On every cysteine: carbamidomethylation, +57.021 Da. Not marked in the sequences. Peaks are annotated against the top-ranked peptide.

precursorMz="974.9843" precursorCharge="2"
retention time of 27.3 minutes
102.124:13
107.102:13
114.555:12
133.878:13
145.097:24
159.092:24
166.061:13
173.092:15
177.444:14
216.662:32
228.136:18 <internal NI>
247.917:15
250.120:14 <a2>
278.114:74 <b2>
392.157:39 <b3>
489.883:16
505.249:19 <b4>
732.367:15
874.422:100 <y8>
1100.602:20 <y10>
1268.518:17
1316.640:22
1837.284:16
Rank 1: NYNIQSEIIPSDSNNLK
Confidence: strong, 90%
Also possible: none
Formula: C83H133N23O31
Calculated mass: 1947.9538 Da
Backbone bonds with an ion: 5 of 16
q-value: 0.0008
Residues the ladder does not order: N1-Y2, Q5-E7, P10-K17

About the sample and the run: The sample material stems from Anncaliia algerae. Experimental condition: material: purified polar tubes from germinated spores; extract: total extract: 2.5% SDS with 100 mM DTT. For digestion, trypsin was used. Which instrument and fragmentation? Q Exactive HF and HCD.